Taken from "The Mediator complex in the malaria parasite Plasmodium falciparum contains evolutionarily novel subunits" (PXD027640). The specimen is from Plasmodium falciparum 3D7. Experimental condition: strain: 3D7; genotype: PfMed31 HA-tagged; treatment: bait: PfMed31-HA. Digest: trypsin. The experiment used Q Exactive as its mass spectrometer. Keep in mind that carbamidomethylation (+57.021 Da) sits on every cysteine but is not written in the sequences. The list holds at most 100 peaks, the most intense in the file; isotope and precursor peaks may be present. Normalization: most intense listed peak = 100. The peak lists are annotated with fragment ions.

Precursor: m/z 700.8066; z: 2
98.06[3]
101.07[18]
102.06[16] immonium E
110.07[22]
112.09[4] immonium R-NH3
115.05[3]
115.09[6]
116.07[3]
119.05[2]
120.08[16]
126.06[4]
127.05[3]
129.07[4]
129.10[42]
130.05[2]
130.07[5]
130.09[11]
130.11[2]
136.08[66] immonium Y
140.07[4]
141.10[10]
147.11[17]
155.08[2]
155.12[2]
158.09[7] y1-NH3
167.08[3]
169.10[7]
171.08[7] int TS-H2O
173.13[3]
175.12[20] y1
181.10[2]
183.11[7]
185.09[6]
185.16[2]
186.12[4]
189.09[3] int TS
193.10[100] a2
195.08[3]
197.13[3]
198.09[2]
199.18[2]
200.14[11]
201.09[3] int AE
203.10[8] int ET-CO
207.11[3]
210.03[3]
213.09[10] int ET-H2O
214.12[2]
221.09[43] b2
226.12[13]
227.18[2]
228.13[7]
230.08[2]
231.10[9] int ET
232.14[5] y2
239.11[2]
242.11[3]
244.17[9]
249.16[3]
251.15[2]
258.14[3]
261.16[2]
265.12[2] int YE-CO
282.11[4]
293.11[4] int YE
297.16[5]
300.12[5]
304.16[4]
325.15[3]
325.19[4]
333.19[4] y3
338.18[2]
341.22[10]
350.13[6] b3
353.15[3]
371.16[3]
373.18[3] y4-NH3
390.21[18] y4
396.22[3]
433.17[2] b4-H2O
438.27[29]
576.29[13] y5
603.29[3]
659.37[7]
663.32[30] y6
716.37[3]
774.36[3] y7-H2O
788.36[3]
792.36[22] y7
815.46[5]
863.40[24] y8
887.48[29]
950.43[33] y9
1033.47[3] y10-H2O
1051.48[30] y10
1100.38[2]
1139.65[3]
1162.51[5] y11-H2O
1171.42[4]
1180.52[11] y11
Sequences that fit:
1. GYETSAESWGTGR - confident
PTMs: none | Monoisotopic mass: 1399.6004 Da | Precursor error: -1.3 ppm | Matched intensity: 55% | Bonds covered: 11 of 12 | Precursor neutral mass: 1399.599 Da | Termini: one end was not made by the enzyme | Residues whose order the peaks leave open: G1-Y2